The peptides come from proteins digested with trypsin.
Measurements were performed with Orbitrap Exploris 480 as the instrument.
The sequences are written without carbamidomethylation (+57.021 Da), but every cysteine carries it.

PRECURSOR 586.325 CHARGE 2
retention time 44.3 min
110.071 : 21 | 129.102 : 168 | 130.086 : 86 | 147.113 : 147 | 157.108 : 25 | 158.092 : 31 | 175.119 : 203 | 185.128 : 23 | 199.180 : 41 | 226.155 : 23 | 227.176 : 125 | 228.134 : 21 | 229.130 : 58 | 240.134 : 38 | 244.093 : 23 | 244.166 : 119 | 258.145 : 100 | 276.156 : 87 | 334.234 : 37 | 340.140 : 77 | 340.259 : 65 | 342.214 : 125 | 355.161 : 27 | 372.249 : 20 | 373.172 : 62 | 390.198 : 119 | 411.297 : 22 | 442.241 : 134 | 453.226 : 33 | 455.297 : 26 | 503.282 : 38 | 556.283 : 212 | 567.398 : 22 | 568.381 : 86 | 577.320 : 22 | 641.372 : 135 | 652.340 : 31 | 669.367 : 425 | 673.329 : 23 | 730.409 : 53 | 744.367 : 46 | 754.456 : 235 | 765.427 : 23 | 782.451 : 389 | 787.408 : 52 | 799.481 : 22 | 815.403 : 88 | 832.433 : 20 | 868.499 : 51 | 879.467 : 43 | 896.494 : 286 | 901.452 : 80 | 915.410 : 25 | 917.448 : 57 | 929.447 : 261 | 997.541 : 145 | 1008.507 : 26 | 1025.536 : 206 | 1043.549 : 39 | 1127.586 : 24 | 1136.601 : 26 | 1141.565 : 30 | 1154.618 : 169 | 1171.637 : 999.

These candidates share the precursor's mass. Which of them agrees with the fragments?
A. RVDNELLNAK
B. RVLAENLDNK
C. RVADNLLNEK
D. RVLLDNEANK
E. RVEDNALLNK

Best fit: C
b and y ions that find a matching peak: 2 for A, 2 for B, 11 for C, 2 for D and 2 for E.

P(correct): 0.99
Annotated peaks:
147.113  y1+ +K
276.156  y2+ +E
390.198  y3+ +N
503.282  y4+ +L
730.409  y6+ +NL
442.241  b4+
556.283  b5+ +N
669.367  b6+ +L
782.451  b7+ +L
896.494  b8+ +N
1025.536  b9+ +E
129.102  y1-H2O+
130.086  y1-NH3+
258.145  y2-H2O+
373.172  y3-NH3+
652.340  b6-NH3+
765.427  b7-NH3+
879.467  b8-NH3+
1008.507  b9-NH3+
641.372  a6+
754.456  a7+
868.499  a8+
997.541  a9+
577.320  precursor-H2O++
1171.637  precursor+
199.180  internal-LL-CO
227.176  internal-LL
228.134  internal-NL
244.093  internal-NE